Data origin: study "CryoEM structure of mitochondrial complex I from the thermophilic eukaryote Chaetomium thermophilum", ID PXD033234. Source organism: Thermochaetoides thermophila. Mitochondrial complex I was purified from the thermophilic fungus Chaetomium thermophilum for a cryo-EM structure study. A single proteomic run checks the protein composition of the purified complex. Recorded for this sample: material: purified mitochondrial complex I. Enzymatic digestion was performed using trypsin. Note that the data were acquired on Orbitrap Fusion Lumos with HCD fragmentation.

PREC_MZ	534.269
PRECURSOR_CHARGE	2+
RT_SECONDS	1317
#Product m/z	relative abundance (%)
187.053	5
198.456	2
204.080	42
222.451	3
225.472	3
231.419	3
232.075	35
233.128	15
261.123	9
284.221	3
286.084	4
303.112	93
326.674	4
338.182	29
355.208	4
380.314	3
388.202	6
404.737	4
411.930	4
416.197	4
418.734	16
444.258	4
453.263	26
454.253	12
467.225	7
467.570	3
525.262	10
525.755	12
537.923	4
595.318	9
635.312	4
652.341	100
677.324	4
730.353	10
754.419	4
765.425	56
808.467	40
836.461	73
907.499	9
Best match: C[Carbamidomethyl]AAIGKEYR
Assignment confidence: 0.99
Mods: carbamidomethylation on C1 | Explained intensity: 78% | Backbone bonds with an ion: 7 of 8 | From protein: Glucosidase 2 subunit beta (CTHT_0046400, G0S9M2) | Protein positions: 151-159 | Species: Chaetomium thermophilum | Neutral mass: 1066.523 Da | Order not fixed by the main ion series: Y8-R9
What each peak is: 338.182: y2+ | 467.225: y3+ | 595.318: y4+ | 652.341: y5+ | 326.674: y5++ | 765.425: y6+ | 836.461: y7+ | 418.734: y7++ | 907.499: y8+ | 454.253: y8++ | 232.075: b2+ | 303.112: b3+ | 416.197: b4+ | 730.353: b7+ | 635.312: y5-NH3+ | 204.080: a2+ | 388.202: a4+ | 525.262: parent-H2O++ | 525.755: parent-NH3++